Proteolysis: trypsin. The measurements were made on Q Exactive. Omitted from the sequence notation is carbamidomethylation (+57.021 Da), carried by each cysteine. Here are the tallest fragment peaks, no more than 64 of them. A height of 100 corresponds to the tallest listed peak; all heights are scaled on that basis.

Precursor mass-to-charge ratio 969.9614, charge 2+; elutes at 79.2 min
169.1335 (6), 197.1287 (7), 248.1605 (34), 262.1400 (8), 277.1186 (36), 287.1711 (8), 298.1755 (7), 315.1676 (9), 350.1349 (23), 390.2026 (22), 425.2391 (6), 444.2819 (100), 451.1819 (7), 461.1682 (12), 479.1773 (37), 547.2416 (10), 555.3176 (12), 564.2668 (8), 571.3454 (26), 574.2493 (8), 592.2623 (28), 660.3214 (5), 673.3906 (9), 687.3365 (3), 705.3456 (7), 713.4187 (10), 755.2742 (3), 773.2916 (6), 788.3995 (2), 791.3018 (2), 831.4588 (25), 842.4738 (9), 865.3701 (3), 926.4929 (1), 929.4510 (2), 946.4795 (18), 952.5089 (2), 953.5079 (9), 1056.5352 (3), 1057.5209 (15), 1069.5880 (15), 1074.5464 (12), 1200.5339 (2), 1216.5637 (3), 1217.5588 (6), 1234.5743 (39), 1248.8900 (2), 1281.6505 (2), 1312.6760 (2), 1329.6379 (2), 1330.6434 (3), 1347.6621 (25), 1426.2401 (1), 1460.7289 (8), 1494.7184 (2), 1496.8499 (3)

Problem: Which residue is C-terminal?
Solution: Lysine, i.e. K.

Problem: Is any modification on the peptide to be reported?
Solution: Negative.

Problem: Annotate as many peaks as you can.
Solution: y2 +TK 248.1605; y4 +PV 444.2819; y6 +TQ 673.3906; y8 +GT 831.4588; y9 +D 946.4795; y10 +Q 1074.5464; y11 +C 1234.5743; y12 +L 1347.6621; b3 +SDF 350.1349; b4 +E 479.1773; b5 +L 592.2623; b6 +L 705.3456; b7 +C 865.3701; y5-17 555.3176; y9-17 929.4510; y10-18 1056.5352; y10-17 1057.5209; y11-18 1216.5637; y12-18 1329.6379; y12-17 1330.6434; b4-18 461.1682; b5-18 574.2493; b6-18 687.3365; a4 451.1819; a5 564.2668; internal PV-28 169.1335; internal PV 197.1287; internal FE 277.1186; internal PVT 298.1755; internal FEL 390.2026

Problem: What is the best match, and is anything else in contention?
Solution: SDFELLCQDGTTQPVTK
Match probability: 99%

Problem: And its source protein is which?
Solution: Serotransferrin-1 (tf1, P80426), residues 563 to 579 (shared; other genes: 4).